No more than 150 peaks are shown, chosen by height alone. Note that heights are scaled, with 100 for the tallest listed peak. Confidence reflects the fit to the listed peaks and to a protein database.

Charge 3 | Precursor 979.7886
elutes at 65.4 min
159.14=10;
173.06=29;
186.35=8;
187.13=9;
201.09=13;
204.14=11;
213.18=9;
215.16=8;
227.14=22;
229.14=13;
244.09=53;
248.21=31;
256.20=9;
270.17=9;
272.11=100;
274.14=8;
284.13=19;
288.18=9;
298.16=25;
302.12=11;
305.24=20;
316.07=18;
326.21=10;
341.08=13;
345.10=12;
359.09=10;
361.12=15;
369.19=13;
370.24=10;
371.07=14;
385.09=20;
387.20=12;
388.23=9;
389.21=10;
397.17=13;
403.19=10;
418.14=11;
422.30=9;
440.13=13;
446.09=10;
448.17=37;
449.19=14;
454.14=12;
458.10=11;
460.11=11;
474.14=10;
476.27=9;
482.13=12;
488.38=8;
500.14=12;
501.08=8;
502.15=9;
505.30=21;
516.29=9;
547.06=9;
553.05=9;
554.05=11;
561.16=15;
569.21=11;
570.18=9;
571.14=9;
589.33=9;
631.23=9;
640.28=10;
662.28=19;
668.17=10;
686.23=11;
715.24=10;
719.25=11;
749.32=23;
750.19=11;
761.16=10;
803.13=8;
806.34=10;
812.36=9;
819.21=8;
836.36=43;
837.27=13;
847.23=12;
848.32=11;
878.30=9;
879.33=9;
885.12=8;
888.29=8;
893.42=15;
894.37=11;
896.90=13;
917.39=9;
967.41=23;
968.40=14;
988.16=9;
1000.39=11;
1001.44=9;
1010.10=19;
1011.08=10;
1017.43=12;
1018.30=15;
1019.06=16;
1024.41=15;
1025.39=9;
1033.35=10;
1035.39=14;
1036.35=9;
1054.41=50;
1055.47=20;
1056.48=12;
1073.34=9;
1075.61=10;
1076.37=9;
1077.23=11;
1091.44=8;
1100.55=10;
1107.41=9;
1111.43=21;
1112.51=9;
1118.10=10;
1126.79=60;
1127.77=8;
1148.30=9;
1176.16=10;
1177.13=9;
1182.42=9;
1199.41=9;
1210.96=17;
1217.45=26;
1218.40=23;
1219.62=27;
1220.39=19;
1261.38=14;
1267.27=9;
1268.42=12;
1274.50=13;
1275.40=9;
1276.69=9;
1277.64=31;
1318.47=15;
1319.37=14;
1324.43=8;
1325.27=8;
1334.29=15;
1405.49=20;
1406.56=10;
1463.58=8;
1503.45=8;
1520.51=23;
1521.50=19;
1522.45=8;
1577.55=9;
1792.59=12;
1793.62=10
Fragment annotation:
- 248.21: y2
- 361.12: y3
- 448.17: y4
- 561.16: y5
- 662.28: y6
- 749.32: y7
- 836.36: y8
- 967.41: y9
- 1054.41: y10
- 1217.45: y11
- 1318.47: y12
- 1405.49: y13
- 1520.51: y14
- 896.90: y16^2+
- 1018.30: y18^2+
- 1126.79: y20^2+
- 1176.16: y21^2+
- 1219.62: y22^2+
- 272.11: b3
- 385.09: b4
- 500.14: b5
- 686.23: b7
- 482.13: b5-H2O
- 668.17: b7-H2O
- 244.09: a3
- 449.19: y4 13C
- 750.19: y7 13C
- 837.27: y8 13C
- 968.40: y9 13C
- 1055.47: y10 13C
- 1218.40: y11 13C
- 1319.37: y12 13C
- 1406.56: y13 13C
- 1521.50: y14 13C
Candidates:
* DGVLDSVTDQDSK(cam)DSTYSMSSTLSLTK [45%]
* DGVLDSVTDQDSKD(cam)STYSMSSTLSLTK [15%]
* DGVLDSVTDQD(cam)SKDSTYSMSSTLSLTK [5%]
Neutral mass: 2936.344 Da

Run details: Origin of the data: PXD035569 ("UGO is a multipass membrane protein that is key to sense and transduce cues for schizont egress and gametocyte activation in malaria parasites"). Species of origin: Plasmodium berghei ANKA. The sample: strain: ANKA; material: purified gametocytes; extract: co-immunoprecipitation, on-bead trypsin digest. The proteins were cleaved with trypsin. The instrument in this experiment was Orbitrap Fusion Lumos. Expect fragment mass errors of up to 0.5 m/z.